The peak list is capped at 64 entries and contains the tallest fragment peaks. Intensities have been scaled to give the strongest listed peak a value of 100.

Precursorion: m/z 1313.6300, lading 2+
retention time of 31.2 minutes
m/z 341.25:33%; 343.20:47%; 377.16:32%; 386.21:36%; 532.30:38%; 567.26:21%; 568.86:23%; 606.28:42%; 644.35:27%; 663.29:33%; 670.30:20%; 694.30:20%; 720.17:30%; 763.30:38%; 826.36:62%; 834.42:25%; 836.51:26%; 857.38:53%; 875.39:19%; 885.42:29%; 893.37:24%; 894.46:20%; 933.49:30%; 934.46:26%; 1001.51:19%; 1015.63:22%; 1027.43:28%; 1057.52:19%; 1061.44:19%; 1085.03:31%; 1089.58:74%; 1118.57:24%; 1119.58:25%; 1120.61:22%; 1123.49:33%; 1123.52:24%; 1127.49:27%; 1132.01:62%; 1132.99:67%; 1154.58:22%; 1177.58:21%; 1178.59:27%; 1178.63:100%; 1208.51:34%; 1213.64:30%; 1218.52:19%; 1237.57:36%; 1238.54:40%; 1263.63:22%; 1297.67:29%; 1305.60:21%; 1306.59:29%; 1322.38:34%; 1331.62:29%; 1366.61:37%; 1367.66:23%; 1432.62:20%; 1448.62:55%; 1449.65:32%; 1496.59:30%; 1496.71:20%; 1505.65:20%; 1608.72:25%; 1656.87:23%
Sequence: AVYVVDDASVLGAQDPTVYGDSAGEK - 90%
Calculated mass: 2625.2446 Da
Bonds covered: 7 of 25
Precursor neutral mass: 2625.245 Da
Stretches of unproven order: A1-V5, D6-A13, P16-V18, D21-K26
Fragment ions:
m/z 341.25:33% = ?; 343.20:47% = ?; 377.16:32% = ?; 386.21:36% = ?; 532.30:38% = b_5; 567.26:21% = ?; 568.86:23% = ?; 606.28:42% = y_6; 644.35:27% = ?; 663.29:33% = y_7; 670.30:20% = ?; 694.30:20% = ?; 720.17:30% = ?; 763.30:38% = ?; 826.36:62% = y_8; 834.42:25% = ?; 836.51:26% = ?; 857.38:53% = ?; 875.39:19% = ?; 885.42:29% = ?; 893.37:24% = ?; 894.46:20% = ?; 933.49:30% = ?; 934.46:26% = ?; 1001.51:19% = b_10-H2O; 1015.63:22% = ?; 1027.43:28% = ?; 1057.52:19% = ?; 1061.44:19% = ?; 1085.03:31% = ?; 1089.58:74% = ?; 1118.57:24% = ?; 1119.58:25% = ?; 1120.61:22% = ?; 1123.49:33% = ?; 1123.52:24% = y_11; 1127.49:27% = ?; 1132.01:62% = ?; 1132.99:67% = ?; 1154.58:22% = ?; 1177.58:21% = ?; 1178.59:27% = ?; 1178.63:100% = ?; 1208.51:34% = ?; 1213.64:30% = ?; 1218.52:19% = ?; 1237.57:36% = ?; 1238.54:40% = y_12; 1263.63:22% = ?; 1297.67:29% = ?; 1305.60:21% = ?; 1306.59:29% = ?; 1322.38:34% = ?; 1331.62:29% = ?; 1366.61:37% = y_13; 1367.66:23% = ?; 1432.62:20% = ?; 1448.62:55% = ?; 1449.65:32% = ?; 1496.59:30% = ?; 1496.71:20% = ?; 1505.65:20% = ?; 1608.72:25% = ?; 1656.87:23% = ?

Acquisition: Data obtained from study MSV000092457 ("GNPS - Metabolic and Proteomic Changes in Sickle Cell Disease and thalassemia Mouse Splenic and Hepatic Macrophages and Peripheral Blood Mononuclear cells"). The material is from Mus musculus. Sample details: material: spleen macrophages; health: beta-thalassemia; genotype: Hbbth3/+ (heterozygous beta1/beta2 globin deletion). Proteolytic enzyme: trypsin. Run on timsTOF Pro 2.